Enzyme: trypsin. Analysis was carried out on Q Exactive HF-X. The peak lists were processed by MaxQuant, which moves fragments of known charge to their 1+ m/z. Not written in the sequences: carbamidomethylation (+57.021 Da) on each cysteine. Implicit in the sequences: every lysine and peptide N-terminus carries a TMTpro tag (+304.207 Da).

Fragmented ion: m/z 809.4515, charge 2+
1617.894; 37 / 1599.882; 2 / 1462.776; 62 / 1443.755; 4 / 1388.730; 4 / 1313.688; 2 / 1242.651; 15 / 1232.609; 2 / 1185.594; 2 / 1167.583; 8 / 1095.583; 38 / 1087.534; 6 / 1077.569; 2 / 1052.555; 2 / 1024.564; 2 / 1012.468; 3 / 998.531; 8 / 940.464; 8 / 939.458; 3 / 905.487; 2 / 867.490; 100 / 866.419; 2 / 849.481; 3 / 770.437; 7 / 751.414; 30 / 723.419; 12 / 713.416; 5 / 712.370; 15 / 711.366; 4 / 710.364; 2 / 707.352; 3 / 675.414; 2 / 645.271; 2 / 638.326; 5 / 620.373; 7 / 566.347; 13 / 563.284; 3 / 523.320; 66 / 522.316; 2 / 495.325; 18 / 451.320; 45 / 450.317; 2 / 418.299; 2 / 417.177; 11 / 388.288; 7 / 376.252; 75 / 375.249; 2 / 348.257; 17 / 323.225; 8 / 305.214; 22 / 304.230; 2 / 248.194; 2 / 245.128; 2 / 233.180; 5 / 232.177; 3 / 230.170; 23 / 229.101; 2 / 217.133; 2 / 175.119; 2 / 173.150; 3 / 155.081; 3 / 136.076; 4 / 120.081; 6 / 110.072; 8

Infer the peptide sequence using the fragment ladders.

The precursor is at m/z 809.4515, its charge is 2+, and its neutral mass is 1616.888 Da.

Start at 19.018 (water plus a proton) and follow the y series from the C-terminus:
y1 451.320: +432.302 = K(+304.21)
y2 566.347: +115.027 = D
y3 713.416: +147.069 = F
y4 770.437: +57.021 = G
y5 867.490: +97.053 = P
y6 998.531: +131.041 = M
y7 1095.583: +97.052 = P
y8 1242.651: +147.068 = F
Final y -> MH+: 375.24 = A with the terminal +304.21

Beginning at a proton (1.007), read the b ions from the N-terminus:
b1 376.252: +375.245 = A with the terminal +304.21
b2 523.320: +147.068 = F
b3 620.373: +97.053 = P
b4 751.414: +131.041 = M
b6 905.487: +154.073 = a gap (could be G + P, in either order)
b7 1052.555: +147.068 = F
b8 1167.583: +115.028 = D
Remaining mass between the last b ion and MH+ - H2O: 432.30 = K(+304.21)

It matches AFPMPGFDK, which is 1616.888 Da by calculation.

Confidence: 0.99
Labelled peaks: y5 (867.490) | b1 (376.252) | b2 (523.320) | y1 (451.320) | y7 (1095.583) | p (1617.894) | b4 (751.414) | intact tag (305.214) | a2 (495.325) | a1 (348.257) | y8 (1242.651) | y2 (566.347) | a4 (723.419) | int(PGFD) (417.177) | y6 (998.531) | b8 (1167.583) | y4 (770.437) | b3 (620.373) | immonium F (120.081) | y3 (713.416) | y5-H2O (849.481) | int(PG) (155.081) | int(FP) (245.128) | b7 (1052.555) | a7 (1024.564) | y7-H2O (1077.569) | int(PM) (229.101) | b6 (905.487) | int(PMPGFD) (645.271) | int(FP-CO) (217.133)